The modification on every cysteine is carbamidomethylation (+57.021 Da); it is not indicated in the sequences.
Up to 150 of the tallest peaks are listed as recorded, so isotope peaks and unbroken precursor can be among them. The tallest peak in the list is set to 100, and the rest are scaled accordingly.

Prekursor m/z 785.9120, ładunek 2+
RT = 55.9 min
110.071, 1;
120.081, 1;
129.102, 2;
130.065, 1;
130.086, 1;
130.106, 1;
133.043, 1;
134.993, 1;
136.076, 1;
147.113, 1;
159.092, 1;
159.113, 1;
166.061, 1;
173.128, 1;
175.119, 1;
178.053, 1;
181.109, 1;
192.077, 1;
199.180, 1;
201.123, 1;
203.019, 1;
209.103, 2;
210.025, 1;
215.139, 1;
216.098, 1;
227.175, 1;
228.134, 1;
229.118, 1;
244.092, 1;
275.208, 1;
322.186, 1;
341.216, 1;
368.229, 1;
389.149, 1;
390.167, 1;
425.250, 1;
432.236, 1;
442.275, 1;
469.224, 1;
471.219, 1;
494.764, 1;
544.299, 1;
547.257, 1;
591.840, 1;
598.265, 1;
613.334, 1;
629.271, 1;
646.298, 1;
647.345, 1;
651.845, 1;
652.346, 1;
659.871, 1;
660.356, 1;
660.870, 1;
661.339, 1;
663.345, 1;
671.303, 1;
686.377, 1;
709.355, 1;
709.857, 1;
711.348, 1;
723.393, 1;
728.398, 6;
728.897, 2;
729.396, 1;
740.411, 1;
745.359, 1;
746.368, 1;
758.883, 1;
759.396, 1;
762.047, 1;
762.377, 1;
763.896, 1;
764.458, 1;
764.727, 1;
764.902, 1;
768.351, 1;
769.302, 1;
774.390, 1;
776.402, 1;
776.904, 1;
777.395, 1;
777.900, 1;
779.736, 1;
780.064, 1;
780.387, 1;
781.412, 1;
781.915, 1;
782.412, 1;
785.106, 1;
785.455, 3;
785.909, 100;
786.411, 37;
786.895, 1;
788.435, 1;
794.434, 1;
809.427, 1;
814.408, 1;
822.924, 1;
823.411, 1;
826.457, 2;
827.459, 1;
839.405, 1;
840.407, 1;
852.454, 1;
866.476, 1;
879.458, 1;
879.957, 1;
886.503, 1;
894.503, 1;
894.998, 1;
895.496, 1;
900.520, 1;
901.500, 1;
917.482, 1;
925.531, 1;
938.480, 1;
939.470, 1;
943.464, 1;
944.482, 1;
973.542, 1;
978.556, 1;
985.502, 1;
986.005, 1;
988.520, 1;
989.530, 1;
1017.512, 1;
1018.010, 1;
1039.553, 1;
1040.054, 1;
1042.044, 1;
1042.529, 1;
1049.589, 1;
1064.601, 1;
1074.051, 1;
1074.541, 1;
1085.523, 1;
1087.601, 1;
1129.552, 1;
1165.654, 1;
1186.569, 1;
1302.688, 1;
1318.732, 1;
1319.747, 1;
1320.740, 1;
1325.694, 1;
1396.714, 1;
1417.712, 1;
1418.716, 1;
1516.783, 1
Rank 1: DLCTRVPTWGPLR
ID confidence: 99%
Share of listed intensity explained: 74%; Bonds covered: 9 of 12; Protein match: Interleukin enhancer-binding factor 3 (ILF3, Q12906); Residues: 235-247
Peak annotations: 175.119 (y1) | 442.275 (y4) | 826.457 (y7) | 925.531 (y8) | 591.840 (y10²⁺) | 728.398 (y12²⁺) | 229.118 (b2) | 389.149 (b3) | 646.298 (b5) | 745.359 (b6) | 943.464 (b8) | 1129.552 (b9) | 1186.569 (b10) | 1396.714 (b12) | 368.229 (y3-NH3) | 425.250 (y4-NH3) | 809.427 (y7-NH3) | 1064.601 (y9-NH3) | 1165.654 (y10-NH3) | 663.345 (y11-NH3²⁺) | 629.271 (b5-NH3) | 201.123 (a2) | 776.904 (prec-H2O²⁺) | 777.395 (prec-NH3²⁺) | 785.909 (prec²⁺) | 652.346 (int. PTWGPL) | 133.043 (imm. C(cam)) | 159.092 (imm. W) | 728.897 (y12²⁺+i) | 729.396 (y12²⁺+2i) | 746.368 (b6+i) | 777.900 (prec-NH3²⁺+i) | 786.411 (prec²⁺+i) | 827.459 (y7+i)

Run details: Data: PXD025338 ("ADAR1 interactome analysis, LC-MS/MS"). Sample species: Homo sapiens. Recorded for this sample: strain: HEK-293T; material: cells. Enzymatic digestion was performed using trypsin. Which instrument and fragmentation? Q Exactive and HCD.